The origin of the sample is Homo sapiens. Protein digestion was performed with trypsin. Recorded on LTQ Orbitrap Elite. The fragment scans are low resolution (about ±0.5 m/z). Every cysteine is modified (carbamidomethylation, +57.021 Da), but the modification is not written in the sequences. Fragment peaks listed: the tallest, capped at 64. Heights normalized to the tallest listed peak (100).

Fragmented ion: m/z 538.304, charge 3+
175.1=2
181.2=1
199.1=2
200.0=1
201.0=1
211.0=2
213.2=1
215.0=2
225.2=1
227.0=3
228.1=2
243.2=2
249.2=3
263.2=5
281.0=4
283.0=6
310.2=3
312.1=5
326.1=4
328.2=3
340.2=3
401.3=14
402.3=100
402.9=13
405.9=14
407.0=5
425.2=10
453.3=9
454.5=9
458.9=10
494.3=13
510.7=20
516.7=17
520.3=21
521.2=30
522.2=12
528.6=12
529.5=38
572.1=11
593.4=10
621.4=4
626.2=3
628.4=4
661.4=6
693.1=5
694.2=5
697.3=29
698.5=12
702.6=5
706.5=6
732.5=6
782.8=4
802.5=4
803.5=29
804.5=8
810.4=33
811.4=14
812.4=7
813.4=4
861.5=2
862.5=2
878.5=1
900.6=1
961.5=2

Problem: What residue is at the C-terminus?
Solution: Lysine (K)

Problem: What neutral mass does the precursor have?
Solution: Neutral mass = 3 × (m/z − 1.00728) = 1611.890 Da.

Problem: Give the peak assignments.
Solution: y4 = 494.3, y5 = 593.4, y6 = 706.5, y7 = 803.5, y7^2 = 402.3, y8^2 = 458.9, y10^2 = 572.1, y11^2 = 621.4, b2 = 243.2, b6 = 697.3, b7 = 810.4, b7^2 = 405.9, b8^2 = 454.5, b9^2 = 510.7, y2-NH3 = 249.2, b4-H2O = 453.3, b6 M+1 = 698.5, y7 M+1 = 804.5, b7 M+1 = 811.4

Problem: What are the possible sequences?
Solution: IEEVPELPLVVEDK(+4.03)
Confidence: firm, 99%

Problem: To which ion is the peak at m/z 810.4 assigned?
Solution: Identity of m/z 810.4: b7 - the first 7 residues (IEEVPEL), charge 1+.

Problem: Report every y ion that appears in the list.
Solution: y4, y5, y6, y7, y8, y10 and y11.